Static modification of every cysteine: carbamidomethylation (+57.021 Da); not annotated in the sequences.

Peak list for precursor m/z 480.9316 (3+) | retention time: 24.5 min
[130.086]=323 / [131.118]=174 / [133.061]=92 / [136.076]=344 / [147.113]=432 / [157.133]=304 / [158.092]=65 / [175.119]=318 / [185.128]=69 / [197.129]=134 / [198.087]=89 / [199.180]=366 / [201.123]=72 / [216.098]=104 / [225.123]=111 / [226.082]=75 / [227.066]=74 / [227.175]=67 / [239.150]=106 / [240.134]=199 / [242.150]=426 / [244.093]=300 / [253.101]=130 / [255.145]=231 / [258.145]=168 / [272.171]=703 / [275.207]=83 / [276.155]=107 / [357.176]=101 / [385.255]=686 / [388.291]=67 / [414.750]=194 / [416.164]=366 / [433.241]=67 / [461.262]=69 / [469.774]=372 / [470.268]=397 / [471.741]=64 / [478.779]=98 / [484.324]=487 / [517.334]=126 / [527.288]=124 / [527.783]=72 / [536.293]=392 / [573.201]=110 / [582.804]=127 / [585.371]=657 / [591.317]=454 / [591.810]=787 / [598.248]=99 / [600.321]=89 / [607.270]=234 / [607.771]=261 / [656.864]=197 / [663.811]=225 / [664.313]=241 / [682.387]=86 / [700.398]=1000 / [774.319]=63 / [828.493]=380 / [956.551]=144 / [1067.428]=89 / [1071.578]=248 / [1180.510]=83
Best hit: GALQN[Deamidated]QKDTVLPR
Confidence: 98%
Other possibilities: none
Chemical formula: C61H105N19O21
Theoretical neutral mass: 1439.7732 Da
Error: -0.2 ppm
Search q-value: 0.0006
Protein match: Glutamate receptor ionotropic, NMDA 1 (Grin1, P35438)
Protein's organism: Mus musculus
Stretches of unproven order: G1-A2
Ions assigned: y1 (175.119) | y2 (272.171) | y3 (385.255) | y4 (484.324) | y5 (585.371) | y6 (700.398) | y7 (828.493) | y7(2+) (414.750) | y8 (956.551) | y8(2+) (478.779) | y9 (1071.578) | y9(2+) (536.293) | y10(2+) (600.321) | y11(2+) (656.864) | b3 (242.150) | y1-17 (158.092) | y2-17 (255.145) | y6-18 (682.387) | y8-18(2+) (469.774) | y8-17(2+) (470.268) | y9-18(2+) (527.288) | y9-17(2+) (527.783) | y10-18(2+) (591.317) | y10-17(2+) (591.810) | internal AL-28 (157.133) | internal AL (185.128) | internal TV (201.123) | internal QN[Deamidated]-28 (216.098) | internal QN[Deamidated] (244.093) | internal LQN[Deamidated] (357.176)

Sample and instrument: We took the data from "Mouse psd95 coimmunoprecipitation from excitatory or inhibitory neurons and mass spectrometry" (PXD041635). Sample from Mus musculus. Sample details: genotype: PSD95-GFP knock-in, Cre in vGAT inhibitory neurons; neuron type: inhibitory; extract: GFP nanobody pull-down of PSD95 complexes. Proteins were proteolysed with trypsin. Instrument and fragmentation method: LTQ, HCD.